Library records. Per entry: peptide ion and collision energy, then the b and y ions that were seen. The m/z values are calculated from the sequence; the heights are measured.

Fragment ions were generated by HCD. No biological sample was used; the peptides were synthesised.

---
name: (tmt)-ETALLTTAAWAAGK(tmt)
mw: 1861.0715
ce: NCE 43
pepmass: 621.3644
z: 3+
peakList:
  359.213: 0.050  # b1
  376.276: 0.320  # y1
  433.297: 0.670  # y2
  504.334: 0.670  # y3
  531.298: 0.310  # b3
  575.371: 0.450  # y4
  644.382: 1.000  # b4
  757.466: 0.340  # b5
  761.451: 0.130  # y5
  832.488: 0.040  # y6
  858.513: 0.090  # b6
  959.561: 0.060  # b7
  1030.598: 0.060  # b8
  1101.635: 0.100  # b9

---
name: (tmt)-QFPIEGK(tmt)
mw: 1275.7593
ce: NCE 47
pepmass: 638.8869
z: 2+
peakList:
  358.229: 1.000  # b1
  376.276: 0.110  # y1
  433.297: 0.300  # y2
  460.276: 0.020  # y6(2+)
  505.297: 0.200  # b2
  562.340: 0.200  # y3
  602.350: 0.030  # b3
  675.424: 0.040  # y4
  715.434: 0.020  # b4
  772.477: 0.150  # y5
  844.477: 0.010  # b5
  919.545: 0.030  # y6

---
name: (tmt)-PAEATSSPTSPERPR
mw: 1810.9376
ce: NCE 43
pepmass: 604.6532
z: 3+
peakList:
  175.119: 0.400  # y1
  214.640: 0.260  # y3(2+)
  272.172: 0.490  # y2
  327.688: 0.260  # y5(2+)
  371.204: 0.190  # y6(2+)
  398.260: 0.320  # b2
  428.273: 0.180  # y3
  470.254: 0.390  # y8(2+)
  513.770: 0.110  # y9(2+)
  527.303: 1.000  # b3
  598.340: 0.860  # b4
  607.810: 0.050  # y11(2+)
  643.328: 0.160  # y12(2+)
  654.368: 0.340  # y5
  699.387: 0.560  # b5
  707.850: 0.040  # y13(2+)
  741.400: 0.190  # y6
  743.368: 0.100  # y14(2+)
  770.894: 0.030  # b13(2+)
  786.419: 0.390  # b6
  819.420: 0.130  # b14(2+)
  842.448: 0.140  # y7
  873.452: 0.290  # b7
  939.501: 0.210  # y8
  1026.533: 0.040  # y9
  1071.552: 0.040  # b9
  1113.565: 0.050  # y10
  1214.612: 0.030  # y11

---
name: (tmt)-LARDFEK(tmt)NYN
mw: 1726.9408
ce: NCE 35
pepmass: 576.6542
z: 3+
peakList:
  133.061: 0.244  # y1
  285.700: 0.192  # b3(2+)
  296.124: 0.179  # y2
  343.213: 1.000  # b4(2+)
  343.254: 0.205  # b1
  414.291: 0.205  # b2
  416.748: 0.038  # b5(2+)
  481.269: 0.282  # b6(2+)
  659.898: 0.103  # b7(2+)
  693.354: 0.167  # y9(2+)
  716.919: 0.192  # b8(2+)
  767.425: 0.244  # y4
  798.451: 0.064  # b9(2+)
  896.468: 0.064  # y5
  961.530: 0.090  # b6
  1043.536: 0.154  # y6

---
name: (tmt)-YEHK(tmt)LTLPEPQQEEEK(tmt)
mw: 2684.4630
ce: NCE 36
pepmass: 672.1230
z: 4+
peakList:
  330.171: 0.020  # b3(2+)
  339.536: 0.050  # b4(3+)
  376.276: 0.270  # y1
  377.231: 0.030  # b5(3+)
  393.234: 0.030  # b1
  410.913: 0.050  # b6(3+)
  448.608: 0.040  # b7(3+)
  480.959: 0.030  # b8(3+)
  505.318: 0.260  # y2
  508.800: 0.120  # b4(2+)
  522.276: 0.050  # b2
  523.973: 0.060  # b9(3+)
  556.324: 0.040  # b10(3+)
  558.790: 0.110  # y7(2+)
  565.342: 0.140  # b5(2+)
  599.010: 0.010  # b11(3+)
  615.866: 0.420  # b6(2+)
  634.361: 0.320  # y3
  641.696: 0.010  # b12(3+)
  659.335: 0.010  # b3
  672.408: 1.000  # b7(2+)
  720.934: 0.060  # b8(2+)
  763.404: 0.310  # y4
  785.456: 0.810  # b9(2+)
  833.982: 0.030  # b10(2+)
  891.462: 0.210  # y5
  898.011: 0.130  # b11(2+)
  962.041: 0.010  # b12(2+)
  1016.593: 0.010  # b4
  1019.521: 0.020  # y6
  1116.573: 0.030  # y7
  1129.677: 0.010  # b5
  1230.725: 0.020  # b6
  1343.809: 0.030  # b7

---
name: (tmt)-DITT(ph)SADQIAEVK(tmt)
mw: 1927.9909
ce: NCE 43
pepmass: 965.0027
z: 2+
peakList:
  345.197: 1.000  # b1
  376.276: 0.430  # y1
  458.281: 0.270  # b2
  475.344: 0.210  # y2
  559.329: 0.140  # b3
  604.387: 0.090  # y3
  675.424: 0.150  # y4
  788.508: 0.030  # y5
  916.567: 0.040  # y6

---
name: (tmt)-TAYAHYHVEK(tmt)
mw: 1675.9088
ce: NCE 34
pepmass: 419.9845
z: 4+
peakList:
  302.697: 0.020  # y3(2+)
  331.218: 0.250  # b1
  347.861: 0.110  # y6(3+)
  358.517: 0.050  # b7(3+)
  371.226: 0.210  # y4(2+)
  371.540: 0.030  # y7(3+)
  376.276: 0.630  # y1
  387.211: 0.410  # b5(2+)
  402.255: 0.820  # b2
  452.758: 0.150  # y5(2+)
  468.742: 0.160  # b6(2+)
  505.318: 1.000  # y2
  521.288: 0.190  # y6(2+)
  556.806: 0.130  # y7(2+)
  565.318: 0.480  # b3
  604.387: 0.390  # y3
  636.355: 0.430  # b4
  741.446: 0.240  # y4
  773.414: 0.230  # b5
  904.509: 0.060  # y5
  936.478: 0.190  # b6

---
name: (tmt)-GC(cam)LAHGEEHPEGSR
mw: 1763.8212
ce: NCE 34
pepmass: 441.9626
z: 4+
peakList:
  175.119: 0.170  # y1
  262.151: 0.020  # y2
  273.138: 1.000  # y5(2+)
  319.172: 0.390  # y3
  341.667: 0.070  # y6(2+)
  378.836: 0.180  # y10(3+)
  384.705: 0.150  # b5(2+)
  402.515: 0.010  # y11(3+)
  406.188: 0.030  # y7(2+)
  407.527: 0.030  # b9(3+)
  413.216: 0.120  # b6(2+)
  447.222: 0.390  # b2
  448.215: 0.550  # y4
  477.737: 0.270  # b7(2+)
  499.220: 0.230  # y9(2+)
  542.258: 0.470  # b8(2+)
  545.268: 0.660  # y5
  560.306: 0.290  # b3
  567.750: 0.250  # y10(2+)
  610.788: 0.170  # b9(2+)
  631.344: 0.350  # b4
  682.327: 0.060  # y6
  768.402: 0.050  # b5
  811.369: 0.020  # y7
  825.424: 0.020  # b6
  954.466: 0.030  # b7
  997.433: 0.050  # y9
  1083.509: 0.070  # b8

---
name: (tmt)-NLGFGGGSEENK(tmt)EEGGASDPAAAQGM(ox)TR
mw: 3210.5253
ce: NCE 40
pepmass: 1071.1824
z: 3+
peakList:
  175.119: 0.333  # y1
  276.167: 0.167  # y2
  344.213: 1.000  # b1
  457.297: 0.361  # b2
  514.319: 0.389  # b3
  661.387: 0.194  # b4
  718.409: 0.139  # b5
  775.430: 0.083  # b6
  824.938: 0.056  # b12(2+)
  832.451: 0.083  # b7
  889.460: 0.111  # b13(2+)
  918.446: 0.167  # y9
  953.981: 0.083  # b14(2+)
  982.492: 0.056  # b15(2+)
  1011.002: 0.056  # b16(2+)
  1046.521: 0.056  # b17(2+)
  1048.526: 0.111  # b9
  1147.551: 0.333  # b19(2+)
  1177.569: 0.139  # b10
  1231.595: 0.028  # b21(2+)
  1247.569: 0.056  # y23(2+)
  1291.612: 0.111  # b11

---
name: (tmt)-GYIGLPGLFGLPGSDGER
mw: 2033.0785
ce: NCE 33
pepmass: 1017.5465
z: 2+
peakList:
  175.119: 0.210  # y1
  287.192: 0.150  # b1
  361.183: 1.000  # y3
  450.255: 0.460  # b2
  476.210: 0.030  # y4
  563.242: 0.010  # y5
  563.339: 0.360  # b3
  620.361: 0.690  # b4
  651.328: 0.030  # y13(2+)
  717.316: 0.320  # y7
  733.445: 0.890  # b5
  887.422: 0.080  # y9
  1000.603: 0.090  # b8
  1034.490: 0.090  # y10
  1147.671: 0.050  # b9
  1204.693: 0.090  # b10
  1301.648: 0.550  # y13
  1317.777: 0.120  # b11
  1414.733: 0.030  # y14
  1471.754: 0.140  # y15
  1584.838: 0.040  # y16
  1673.910: 0.040  # b15

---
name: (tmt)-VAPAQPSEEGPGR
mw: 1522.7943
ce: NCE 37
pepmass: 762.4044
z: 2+
peakList:
  175.119: 0.140  # y1
  329.193: 0.080  # y3
  329.239: 1.000  # b1
  386.215: 0.650  # y4
  400.276: 0.920  # b2
  414.696: 0.010  # y8(2+)
  497.328: 0.040  # b3
  515.257: 0.220  # y5
  562.770: 0.010  # y11(2+)
  568.366: 0.190  # b4
  598.289: 0.020  # y12(2+)
  644.300: 0.030  # y6
  696.424: 0.430  # b5
  731.332: 0.020  # y7
  828.385: 0.420  # y8
  880.509: 0.030  # b7
  956.443: 0.060  # y9
  1009.552: 0.090  # b8
  1027.480: 0.110  # y10
  1124.533: 0.850  # y11
  1138.594: 0.110  # b9
  1195.570: 0.620  # y12

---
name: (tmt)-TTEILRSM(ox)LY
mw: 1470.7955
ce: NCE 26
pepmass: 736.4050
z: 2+
peakList:
  295.165: 0.170  # y2
  331.218: 0.280  # b1
  432.266: 0.090  # b2
  472.292: 0.300  # b6(2+)
  515.808: 0.130  # b7(2+)
  561.308: 0.340  # b3
  589.326: 0.300  # b8(2+)
  645.868: 1.000  # b9(2+)
  674.392: 0.320  # b4
  787.476: 0.320  # b5
  798.418: 0.110  # y6
  911.502: 0.280  # y7
  1141.592: 0.400  # y9

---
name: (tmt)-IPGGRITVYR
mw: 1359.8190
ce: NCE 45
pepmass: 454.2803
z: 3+
peakList:
  175.119: 0.920  # y1
  338.182: 0.200  # y2
  343.254: 1.000  # b1
  355.729: 0.220  # b5(2+)
  404.245: 0.010  # y6(2+)
  437.251: 0.140  # y3
  440.307: 0.020  # b2
  461.267: 0.030  # y8(2+)
  462.795: 0.080  # b7(2+)
  497.328: 0.120  # b3
  509.793: 0.170  # y9(2+)
  538.298: 0.390  # y4
  554.350: 0.160  # b4
  651.382: 0.230  # y5

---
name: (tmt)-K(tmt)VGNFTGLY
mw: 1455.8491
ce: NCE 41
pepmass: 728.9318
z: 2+
peakList:
  182.081: 0.160  # y1
  295.165: 0.050  # y2
  429.284: 1.000  # b4(2+)
  502.818: 0.520  # b5(2+)
  553.342: 0.470  # b6(2+)
  581.853: 0.530  # b7(2+)
  587.428: 0.240  # b1
  638.395: 0.030  # b8(2+)
  686.497: 0.050  # b2
  743.518: 0.050  # b3
  857.561: 0.200  # b4
  1004.629: 0.070  # b5
  1105.677: 0.030  # b6
  1162.698: 0.050  # b7